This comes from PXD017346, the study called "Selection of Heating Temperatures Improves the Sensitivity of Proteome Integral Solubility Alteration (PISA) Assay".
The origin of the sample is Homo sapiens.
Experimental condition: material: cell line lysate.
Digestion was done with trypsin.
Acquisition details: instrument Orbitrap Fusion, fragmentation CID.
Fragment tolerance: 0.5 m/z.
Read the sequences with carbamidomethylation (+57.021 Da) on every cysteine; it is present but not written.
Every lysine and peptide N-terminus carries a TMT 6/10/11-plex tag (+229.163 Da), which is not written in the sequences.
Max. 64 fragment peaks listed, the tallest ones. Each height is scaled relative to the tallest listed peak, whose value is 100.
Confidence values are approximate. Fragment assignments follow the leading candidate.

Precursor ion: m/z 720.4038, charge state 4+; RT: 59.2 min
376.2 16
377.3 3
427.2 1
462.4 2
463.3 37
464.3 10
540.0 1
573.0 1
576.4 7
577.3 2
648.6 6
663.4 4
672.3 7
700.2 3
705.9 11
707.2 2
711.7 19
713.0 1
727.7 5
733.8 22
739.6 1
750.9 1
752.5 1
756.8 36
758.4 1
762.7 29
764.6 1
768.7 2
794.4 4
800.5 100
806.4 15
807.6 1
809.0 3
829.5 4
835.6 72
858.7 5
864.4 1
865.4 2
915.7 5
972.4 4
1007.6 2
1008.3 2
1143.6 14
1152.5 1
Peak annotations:
376.2	y(1)
463.3	y(2)
576.4	y(3)
663.4	y(4)
809.0	b(13) 2+
915.7	b(15) 2+
377.3	y(1) isotope
464.3	y(2) isotope
577.3	y(3) isotope
Top hit: GVTEDDGRPIYALVNLATTSISK
Probability correct: 99%
Chemical formula: C121[13C]8H214N30[15N]2O41 | Precursor error: +0.3 ppm | Bond coverage: 6 of 22 | From protein: Non-structural maintenance of chromosomes element 1 homolog (NSMCE1, Q8WV22) | Taxon: Homo sapiens | Precursor neutral mass: 2877.586 Da | Order taken from the database: G1-L13, V14-N15, L16-T19